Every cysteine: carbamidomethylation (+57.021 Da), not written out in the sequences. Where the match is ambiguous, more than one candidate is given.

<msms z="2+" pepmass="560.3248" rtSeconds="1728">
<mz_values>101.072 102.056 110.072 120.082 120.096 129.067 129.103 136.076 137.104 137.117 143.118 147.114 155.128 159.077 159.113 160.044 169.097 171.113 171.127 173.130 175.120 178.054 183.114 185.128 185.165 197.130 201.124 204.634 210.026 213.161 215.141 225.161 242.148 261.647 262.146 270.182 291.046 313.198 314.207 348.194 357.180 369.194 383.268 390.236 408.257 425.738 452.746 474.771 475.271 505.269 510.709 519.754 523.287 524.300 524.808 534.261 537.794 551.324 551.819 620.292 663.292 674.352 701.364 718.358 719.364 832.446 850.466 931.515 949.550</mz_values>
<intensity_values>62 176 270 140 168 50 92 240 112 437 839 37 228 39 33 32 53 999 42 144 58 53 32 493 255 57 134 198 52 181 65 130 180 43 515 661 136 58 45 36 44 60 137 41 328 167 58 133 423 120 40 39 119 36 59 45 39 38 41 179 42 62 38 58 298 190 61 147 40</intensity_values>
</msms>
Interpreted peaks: y1 185.128, y2 242.148, y3 408.257, y4 523.287, y6^2 369.194, y7 850.466, y7^2 425.738, y8 949.550, y8^2 475.271, y9^2 524.808, b2 171.113, b3 270.182, b4 383.268, y4-H2O 505.269, y5-H2O 620.292, y6-H2O 719.364, y7-H2O 832.446, y8-H2O 931.515, a2 143.118, precursor-H2O^2 551.324, precursor-NH3^2 551.819, int. VI-CO 185.165, int. VI 213.161
Top candidate: AVVIVDDR(+10.01)GR(+10.01) - 99%
Modifications: a heavy SILAC label on R8 and a heavy SILAC label on R10
Elemental formula: C34[13C]12H82N8[15N]8O15
Precursor error: +3.5 ppm
Matched intensity: 56%
Bonds covered: 8 of 9
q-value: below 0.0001
Measured neutral mass: 1118.635 Da
Order taken from the database: V5-D6

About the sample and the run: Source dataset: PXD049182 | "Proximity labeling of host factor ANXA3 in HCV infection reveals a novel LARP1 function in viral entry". Sample conditions: organism: Homo sapiens; hepatitis C virus; strain: Huh7.5; material: cell lysate streptavidin pull-down; extract: biotinylated proteins, streptavidin enrichment, in-gel trypsin digest. Proteolytic enzyme: trypsin. Instrument: Q Exactive; fragmentation: HCD.